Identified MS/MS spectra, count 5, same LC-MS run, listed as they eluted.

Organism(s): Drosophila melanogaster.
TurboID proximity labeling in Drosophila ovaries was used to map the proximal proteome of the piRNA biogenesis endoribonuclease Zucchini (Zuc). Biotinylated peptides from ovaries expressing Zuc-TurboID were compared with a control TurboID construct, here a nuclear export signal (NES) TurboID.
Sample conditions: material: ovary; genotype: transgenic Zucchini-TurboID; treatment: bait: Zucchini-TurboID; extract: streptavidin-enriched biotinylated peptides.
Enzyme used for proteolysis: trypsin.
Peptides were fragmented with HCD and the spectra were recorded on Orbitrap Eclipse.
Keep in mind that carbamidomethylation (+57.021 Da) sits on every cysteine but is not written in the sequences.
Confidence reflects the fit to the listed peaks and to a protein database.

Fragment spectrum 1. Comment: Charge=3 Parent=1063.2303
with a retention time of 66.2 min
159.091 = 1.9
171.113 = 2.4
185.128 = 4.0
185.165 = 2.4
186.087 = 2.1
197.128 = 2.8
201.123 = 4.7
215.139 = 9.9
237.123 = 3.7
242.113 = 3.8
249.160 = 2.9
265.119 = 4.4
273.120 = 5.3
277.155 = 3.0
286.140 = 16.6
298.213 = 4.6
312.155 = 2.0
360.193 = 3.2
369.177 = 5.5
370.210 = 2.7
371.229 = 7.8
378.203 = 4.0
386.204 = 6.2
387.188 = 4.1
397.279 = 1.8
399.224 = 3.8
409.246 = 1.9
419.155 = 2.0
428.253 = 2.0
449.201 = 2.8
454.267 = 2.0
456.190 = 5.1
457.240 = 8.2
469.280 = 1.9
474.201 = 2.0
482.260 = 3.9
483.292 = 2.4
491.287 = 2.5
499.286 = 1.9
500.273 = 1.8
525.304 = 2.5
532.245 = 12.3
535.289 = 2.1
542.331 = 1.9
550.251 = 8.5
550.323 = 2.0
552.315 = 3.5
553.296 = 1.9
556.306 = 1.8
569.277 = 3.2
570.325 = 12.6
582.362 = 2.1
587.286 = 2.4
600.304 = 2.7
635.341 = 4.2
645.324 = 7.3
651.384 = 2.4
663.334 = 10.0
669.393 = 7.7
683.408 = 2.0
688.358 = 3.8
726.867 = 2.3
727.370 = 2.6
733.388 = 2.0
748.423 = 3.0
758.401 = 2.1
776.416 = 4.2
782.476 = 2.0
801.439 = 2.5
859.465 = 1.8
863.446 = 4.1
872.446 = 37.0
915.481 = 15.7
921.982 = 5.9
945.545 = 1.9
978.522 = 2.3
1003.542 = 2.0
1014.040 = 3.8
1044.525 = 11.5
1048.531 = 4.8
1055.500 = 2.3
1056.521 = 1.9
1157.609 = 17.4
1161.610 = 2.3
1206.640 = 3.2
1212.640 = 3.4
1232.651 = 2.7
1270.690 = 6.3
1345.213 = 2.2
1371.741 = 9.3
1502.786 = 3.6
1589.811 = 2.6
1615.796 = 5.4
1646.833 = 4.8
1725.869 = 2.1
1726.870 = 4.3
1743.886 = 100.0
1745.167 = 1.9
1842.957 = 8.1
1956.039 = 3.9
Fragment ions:
mz,ion
171.113,b2
185.128,internal IA
186.087,internal GQ
197.128,internal VP
201.123,internal IS
215.139,internal IT
237.123,internal TY-CO
242.113,internal PGS
249.160,internal YI-CO
265.119,internal TY
273.120,internal SGQ
277.155,internal YI
286.140,b3
298.213,internal IAL
360.193,internal ITY-H2O
370.210,internal GQIA
371.229,a4
378.203,internal ITY
386.204,internal ISGQ
387.188,internal GDIT
397.279,internal IALV
399.224,b4
474.201,internal PGSMT
482.260,b5-H2O
491.287,internal ITYI
500.273,b5
587.286,internal PGSMTI
635.341,a6
645.324,b6-H2O
663.334,b6
688.358,y5
748.423,a7
758.401,b7-H2O
776.416,b7
801.439,y6
863.446,b8
872.446,y16^2
915.481,y8
921.982,y17^2
978.522,y18^2
1014.040,y19^2
1044.525,y9
1048.531,b10
1157.609,y10
1161.610,b11
1206.640,y23^2
1232.651,b12
1270.690,y11
1371.741,y12
1502.786,y13
1589.811,y14
1646.833,y15
1725.869,y16-H2O
1726.870,y16-NH3
1743.886,y16
1842.957,y17
1956.039,y18
ID: IGDITYISGQIALVPGSMTIIEGGIRPQCK
Match confidence: 99%
Not ruled out: nothing close
PTMs: only the fixed ones; Theoretical neutral mass: 3186.6781 Da; Precursor neutral mass: 3186.669 Da

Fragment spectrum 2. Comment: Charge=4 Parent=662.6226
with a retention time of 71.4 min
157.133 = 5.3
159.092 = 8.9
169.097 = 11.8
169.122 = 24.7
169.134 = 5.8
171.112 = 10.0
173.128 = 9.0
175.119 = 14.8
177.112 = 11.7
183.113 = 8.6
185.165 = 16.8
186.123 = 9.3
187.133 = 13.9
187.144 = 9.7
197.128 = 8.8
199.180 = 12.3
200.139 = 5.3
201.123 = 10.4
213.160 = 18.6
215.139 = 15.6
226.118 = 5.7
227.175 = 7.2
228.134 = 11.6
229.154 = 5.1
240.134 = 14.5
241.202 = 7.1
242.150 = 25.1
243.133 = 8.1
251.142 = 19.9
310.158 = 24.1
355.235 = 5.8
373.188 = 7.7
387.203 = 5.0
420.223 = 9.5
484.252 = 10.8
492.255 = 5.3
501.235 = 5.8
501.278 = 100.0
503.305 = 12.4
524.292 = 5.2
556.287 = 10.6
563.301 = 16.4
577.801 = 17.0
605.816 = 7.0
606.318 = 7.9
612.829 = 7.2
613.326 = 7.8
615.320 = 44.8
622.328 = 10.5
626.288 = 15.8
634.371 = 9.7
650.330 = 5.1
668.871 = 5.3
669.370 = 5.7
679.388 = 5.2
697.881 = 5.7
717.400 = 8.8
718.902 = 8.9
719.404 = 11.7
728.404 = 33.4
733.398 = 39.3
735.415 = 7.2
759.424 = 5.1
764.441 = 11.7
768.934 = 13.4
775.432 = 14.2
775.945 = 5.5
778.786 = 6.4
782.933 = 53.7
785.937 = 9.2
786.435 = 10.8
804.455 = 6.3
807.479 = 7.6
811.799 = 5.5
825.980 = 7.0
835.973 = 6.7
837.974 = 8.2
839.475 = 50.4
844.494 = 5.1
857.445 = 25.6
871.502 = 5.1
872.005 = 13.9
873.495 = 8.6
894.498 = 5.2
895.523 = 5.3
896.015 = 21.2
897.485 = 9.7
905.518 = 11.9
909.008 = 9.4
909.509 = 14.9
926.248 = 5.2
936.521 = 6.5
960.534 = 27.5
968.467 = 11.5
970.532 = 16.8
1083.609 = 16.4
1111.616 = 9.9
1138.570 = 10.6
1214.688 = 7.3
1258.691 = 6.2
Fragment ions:
mz,ion
171.112,internal GL
175.119,y1
185.165,internal VL-CO
199.180,internal LL-CO
200.139,internal QV-CO
213.160,internal VL
215.139,internal IE-CO
226.118,internal PQ
227.175,internal LL
228.134,internal QV
242.150,b3
243.133,internal IE
251.142,y4^2
355.235,b4
420.223,y7-H2O^2
484.252,y4-NH3
501.278,y4
615.320,y5
717.400,y12^2
728.404,y6
733.398,b13^2
782.933,b14^2
839.475,b15^2
857.445,y7
896.015,b16^2
960.534,b17^2
970.532,y8
1083.609,y9
1214.688,b11
ID: AGLLQVFVRTEHNVLIEINPQTR
Match confidence: 99%
Not ruled out: nothing close
PTMs: none; Theoretical neutral mass: 2646.4606 Da; Precursor neutral mass: 2646.461 Da

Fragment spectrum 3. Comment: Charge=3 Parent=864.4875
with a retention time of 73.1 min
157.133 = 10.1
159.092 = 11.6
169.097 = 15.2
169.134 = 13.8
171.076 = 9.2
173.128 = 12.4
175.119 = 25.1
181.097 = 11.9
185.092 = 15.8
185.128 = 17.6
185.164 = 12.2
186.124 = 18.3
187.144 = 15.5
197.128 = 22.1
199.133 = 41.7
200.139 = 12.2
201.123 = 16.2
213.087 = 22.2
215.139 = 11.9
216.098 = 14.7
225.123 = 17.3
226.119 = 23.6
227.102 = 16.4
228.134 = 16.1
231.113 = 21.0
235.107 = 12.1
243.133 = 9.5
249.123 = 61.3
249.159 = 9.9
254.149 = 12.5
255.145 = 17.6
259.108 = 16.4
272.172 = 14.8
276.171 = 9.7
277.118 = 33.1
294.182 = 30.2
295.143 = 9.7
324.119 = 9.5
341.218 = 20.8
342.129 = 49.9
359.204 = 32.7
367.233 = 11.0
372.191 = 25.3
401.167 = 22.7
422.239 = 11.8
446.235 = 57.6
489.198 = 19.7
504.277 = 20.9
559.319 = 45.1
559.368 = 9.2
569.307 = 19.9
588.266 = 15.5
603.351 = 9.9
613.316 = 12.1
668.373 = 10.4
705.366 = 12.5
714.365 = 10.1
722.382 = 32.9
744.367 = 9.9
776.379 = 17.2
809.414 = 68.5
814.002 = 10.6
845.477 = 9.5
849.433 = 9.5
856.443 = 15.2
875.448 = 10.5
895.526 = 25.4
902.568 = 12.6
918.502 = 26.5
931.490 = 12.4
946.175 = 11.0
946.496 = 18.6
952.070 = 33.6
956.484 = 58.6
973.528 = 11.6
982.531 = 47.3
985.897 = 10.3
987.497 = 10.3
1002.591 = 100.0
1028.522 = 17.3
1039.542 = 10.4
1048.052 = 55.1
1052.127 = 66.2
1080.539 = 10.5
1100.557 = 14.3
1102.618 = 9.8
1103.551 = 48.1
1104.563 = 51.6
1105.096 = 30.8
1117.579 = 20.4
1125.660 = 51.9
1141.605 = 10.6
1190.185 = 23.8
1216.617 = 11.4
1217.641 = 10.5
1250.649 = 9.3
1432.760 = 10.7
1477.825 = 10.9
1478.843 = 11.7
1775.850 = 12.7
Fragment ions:
mz,ion
185.092,a2
200.139,y2-H2O
201.123,y2-NH3
213.087,b2
324.119,b3-H2O
342.129,b3
489.198,b4
588.266,b5
814.002,y15^2
895.526,y16^2
902.568,y9
952.070,y17^2
1002.591,y18^2
1052.127,y19^2
1125.660,y20^2
1190.185,y21^2
ID: DPEFVTLYEVQRLVSVGSIKLAK
Match confidence: 90%
Not ruled out: nothing close
PTMs: none; Theoretical neutral mass: 2590.4370 Da; Precursor neutral mass: 2590.441 Da

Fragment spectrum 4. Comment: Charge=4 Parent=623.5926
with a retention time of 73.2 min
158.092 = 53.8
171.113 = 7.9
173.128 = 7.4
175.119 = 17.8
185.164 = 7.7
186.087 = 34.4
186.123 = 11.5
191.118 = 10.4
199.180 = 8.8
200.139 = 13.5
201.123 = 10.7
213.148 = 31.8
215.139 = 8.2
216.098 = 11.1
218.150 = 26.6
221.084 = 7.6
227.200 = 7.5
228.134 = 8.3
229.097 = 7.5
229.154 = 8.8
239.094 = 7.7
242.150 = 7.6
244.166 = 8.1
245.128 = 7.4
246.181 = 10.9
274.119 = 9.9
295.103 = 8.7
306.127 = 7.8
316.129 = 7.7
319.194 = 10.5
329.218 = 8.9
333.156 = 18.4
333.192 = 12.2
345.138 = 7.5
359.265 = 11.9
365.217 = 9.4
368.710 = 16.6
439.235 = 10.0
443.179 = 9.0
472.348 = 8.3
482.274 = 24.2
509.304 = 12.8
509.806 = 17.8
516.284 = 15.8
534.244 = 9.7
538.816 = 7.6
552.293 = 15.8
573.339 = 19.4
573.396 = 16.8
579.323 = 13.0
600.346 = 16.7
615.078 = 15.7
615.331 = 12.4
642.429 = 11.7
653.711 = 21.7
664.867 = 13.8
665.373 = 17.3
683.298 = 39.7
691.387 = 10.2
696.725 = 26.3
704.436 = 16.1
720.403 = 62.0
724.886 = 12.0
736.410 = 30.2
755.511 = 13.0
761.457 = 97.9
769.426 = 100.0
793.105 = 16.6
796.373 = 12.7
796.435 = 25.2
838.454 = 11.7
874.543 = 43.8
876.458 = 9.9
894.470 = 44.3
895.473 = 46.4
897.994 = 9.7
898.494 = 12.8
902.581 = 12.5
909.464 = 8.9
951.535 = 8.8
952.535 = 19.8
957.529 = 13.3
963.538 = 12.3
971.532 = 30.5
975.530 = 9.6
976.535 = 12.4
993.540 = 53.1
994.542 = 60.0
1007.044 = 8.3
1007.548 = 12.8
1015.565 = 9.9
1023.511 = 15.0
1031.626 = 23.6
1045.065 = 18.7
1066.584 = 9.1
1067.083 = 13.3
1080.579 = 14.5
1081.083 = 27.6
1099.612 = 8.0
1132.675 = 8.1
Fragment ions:
mz,ion
158.092,a2
186.087,b2
200.139,y2-H2O
201.123,y2-NH3
218.150,y2
316.129,b3-NH3
333.156,b3
365.217,y3
516.284,y5-NH3
600.346,y12^2
653.711,y18^3
664.867,y13^2
665.373,y13^2+i
696.725,y19^3
720.403,y20^3
769.426,y21^3
793.105,y22^3
1015.565,y10
ID: NAFAELRITFEALAARSPPAFAK
Match confidence: 90%
Not ruled out: nothing close
PTMs: none; Theoretical neutral mass: 2490.3383 Da; Precursor neutral mass: 2490.341 Da
Apparently also in the isolation window: KSLPFYTGVLGMTLLVK, 3+, precursor 623.03. Ions: y2 246.181, b3 329.218, y3 359.265, y4 472.348, b5 573.339, y5 573.396, y6 704.436, y7 761.457, y8 874.543, b8 894.470, b9 993.540

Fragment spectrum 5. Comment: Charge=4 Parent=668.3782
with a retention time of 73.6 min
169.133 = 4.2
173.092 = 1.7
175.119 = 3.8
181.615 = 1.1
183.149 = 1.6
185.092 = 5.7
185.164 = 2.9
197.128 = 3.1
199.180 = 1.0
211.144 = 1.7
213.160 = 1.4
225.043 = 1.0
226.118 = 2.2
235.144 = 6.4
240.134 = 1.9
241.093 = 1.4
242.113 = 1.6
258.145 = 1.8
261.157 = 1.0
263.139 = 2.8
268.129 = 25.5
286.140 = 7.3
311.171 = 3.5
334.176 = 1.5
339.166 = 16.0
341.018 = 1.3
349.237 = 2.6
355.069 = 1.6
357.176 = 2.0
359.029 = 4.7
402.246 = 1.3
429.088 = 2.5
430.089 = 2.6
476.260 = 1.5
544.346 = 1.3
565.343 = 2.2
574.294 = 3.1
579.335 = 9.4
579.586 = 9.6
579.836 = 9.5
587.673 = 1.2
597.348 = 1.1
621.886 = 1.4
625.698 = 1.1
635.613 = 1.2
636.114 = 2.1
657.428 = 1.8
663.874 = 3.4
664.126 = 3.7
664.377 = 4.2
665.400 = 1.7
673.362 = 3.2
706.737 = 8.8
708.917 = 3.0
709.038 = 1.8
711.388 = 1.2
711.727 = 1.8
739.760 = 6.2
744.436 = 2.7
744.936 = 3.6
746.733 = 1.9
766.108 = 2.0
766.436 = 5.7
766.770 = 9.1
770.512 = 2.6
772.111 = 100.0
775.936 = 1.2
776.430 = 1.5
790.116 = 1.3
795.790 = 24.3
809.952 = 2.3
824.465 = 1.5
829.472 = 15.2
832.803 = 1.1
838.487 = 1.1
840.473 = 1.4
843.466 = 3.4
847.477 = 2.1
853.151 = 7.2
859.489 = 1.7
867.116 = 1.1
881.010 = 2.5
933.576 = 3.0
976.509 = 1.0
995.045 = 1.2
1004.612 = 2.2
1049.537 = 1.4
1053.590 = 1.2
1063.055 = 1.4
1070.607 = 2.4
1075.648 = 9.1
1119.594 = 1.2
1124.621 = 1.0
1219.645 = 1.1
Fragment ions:
mz,ion
169.133,internal PV-CO
173.092,internal AT
175.119,y1
185.092,b2
185.164,internal VI-CO
197.128,internal PV
213.160,internal VI
258.145,a3
268.129,b3-H2O
286.140,b3
339.166,b4-H2O
357.176,b4
565.343,y11^2
621.886,y12^2
663.874,parent-H2O^4
664.126,parent-NH3^4
664.377,parent-NH3^4+i
665.400,y13^2
706.737,y20^3
708.917,y14^2
739.760,y21^3
744.436,y15^2
744.936,y15^2+i
772.111,y22^3
795.790,y23^3
809.952,y16^2
829.472,y24^3
832.803,b25^3
853.151,y25^3
859.489,y17^2
ID: [Acetyl]-AATAPVIMRVMASSISTAKRAGGIIR
Match confidence: 99%
Not ruled out: nothing close
PTMs: acetylation on the N-terminus; Theoretical neutral mass: 2669.4833 Da; Precursor neutral mass: 2669.484 Da